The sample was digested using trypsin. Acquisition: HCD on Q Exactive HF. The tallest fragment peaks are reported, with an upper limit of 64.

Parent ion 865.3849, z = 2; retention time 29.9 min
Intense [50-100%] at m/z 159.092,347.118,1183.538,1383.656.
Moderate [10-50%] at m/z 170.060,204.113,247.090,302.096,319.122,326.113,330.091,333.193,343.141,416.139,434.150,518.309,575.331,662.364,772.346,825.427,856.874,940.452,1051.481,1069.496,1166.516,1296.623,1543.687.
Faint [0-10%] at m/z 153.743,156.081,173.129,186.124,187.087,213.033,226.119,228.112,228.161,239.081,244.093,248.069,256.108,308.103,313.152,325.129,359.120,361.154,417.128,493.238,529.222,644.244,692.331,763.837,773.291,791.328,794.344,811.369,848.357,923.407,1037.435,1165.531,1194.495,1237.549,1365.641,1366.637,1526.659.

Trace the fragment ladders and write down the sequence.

The precursor at m/z 865.3849, charge 2+, has a neutral mass of 1728.755 Da.

The y series goes from the C-terminus, and its starting value is water plus a proton (19.018):
y2 333.193: +314.175 = possibly K + W
y3 518.309: +185.116 = K(+57.02)
y4 575.331: +57.022 = G
y5 662.364: +87.033 = S
y6 825.427: +163.063 = Y
y7 940.452: +115.025 = D
y8 1069.496: +129.044 = E
y9 1183.538: +114.042 = N
y10 1296.623: +113.085 = L/I
y11 1383.656: +87.033 = S
y12 1543.687: +160.031 = C(+57.02)
Remaining mass between the last y ion and MH+: 186.08 = W

b series from the N-terminal end, starting value H+ (1.007):
b2 347.118: +346.111 = possibly C(+57.02) + W
b3 434.150: +87.032 = S

Combined: WC[Carbamidomethyl]SLNEDYSGK[Carbamidomethyl](314.175 Da). These steps give only the mass of each gap. Read L as L or I.

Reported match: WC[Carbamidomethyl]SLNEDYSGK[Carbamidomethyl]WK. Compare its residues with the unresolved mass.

314.175 Da is WK, whose residues add up to 314.174.
The whole peptide comes to 1728.757 Da, against 1728.755 measured.

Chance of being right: 0.90
What each peak is: y2 +WK 333.193, y3 +K[Carbamidomethyl] 518.309, y4 +G 575.331, y5 +S 662.364, y6 +Y 825.427, y7 +D 940.452, y8 +E 1069.496, y9 +N 1183.538, y10 +L 1296.623, y11 +S 1383.656, y11 2+ 692.331, y12 +C[Carbamidomethyl] 1543.687, y12 2+ 772.346, b2 +WC[Carbamidomethyl] 347.118, b3 +S 434.150, y8-H2O 1051.481, y9-H2O 1165.531, y9-NH3 1166.516, y11-H2O 1365.641, y11-NH3 1366.637, y12-NH3 1526.659, y12-NH3 2+ 763.837, b3-H2O 416.139, b4-H2O 529.222, b5-NH3 644.244, b6-NH3 773.291, a2 319.122, p-NH3 2+ 856.874, int(NE) 244.093, int(C[Carbamidomethyl]S) 248.069, int(C[Carbamidomethyl]SL-H2O) 343.141, int(NED) 359.120, int(C[Carbamidomethyl]SL) 361.154, int(YSGK[Carbamidomethyl]) 493.238, W immonium 159.092